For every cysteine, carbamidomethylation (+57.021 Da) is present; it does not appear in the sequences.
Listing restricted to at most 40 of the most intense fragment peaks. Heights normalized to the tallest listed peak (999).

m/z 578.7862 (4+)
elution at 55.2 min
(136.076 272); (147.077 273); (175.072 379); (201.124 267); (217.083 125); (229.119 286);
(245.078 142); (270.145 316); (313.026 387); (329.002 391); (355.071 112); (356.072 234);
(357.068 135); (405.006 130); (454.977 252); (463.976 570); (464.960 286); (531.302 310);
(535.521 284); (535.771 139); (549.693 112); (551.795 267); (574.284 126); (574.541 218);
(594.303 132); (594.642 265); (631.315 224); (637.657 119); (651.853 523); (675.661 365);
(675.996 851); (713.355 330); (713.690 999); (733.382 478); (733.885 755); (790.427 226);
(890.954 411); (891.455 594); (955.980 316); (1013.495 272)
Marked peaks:
- y6, 531.30
- y11++, 551.80
- y13++ +SL, 651.85
- y14++ +Y, 733.38
- y17++ +SDL, 890.95
- y17+++, 594.30
- y19+++ +DE, 675.66
- y20+++ +L, 713.36
- b2 +SS, 175.07
- y8-NH3, 790.43
- b3-H2O, 270.15
- a2, 147.08
- precursor-H2O++++, 574.28
- imm. Y, 136.08
- y17+++ iso1, 594.64
- y19+++ iso1, 676.00
- y14++ iso1, 733.89
- y17++ iso1, 891.46
Peptide candidates:
1. SSLDESDLYSLAHSYLGGGGRK [highly likely, 90%]
Modified residues: none
Elemental formula: C99H154N28O36
Intensity explained: 53%
Cleavages seen: 7 of 21
Protein: Nuclear protein 1 (NUPR1, O60356)
Residues: 22-43

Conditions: The sample material stems from Homo sapiens. Fragmentation used: HCD.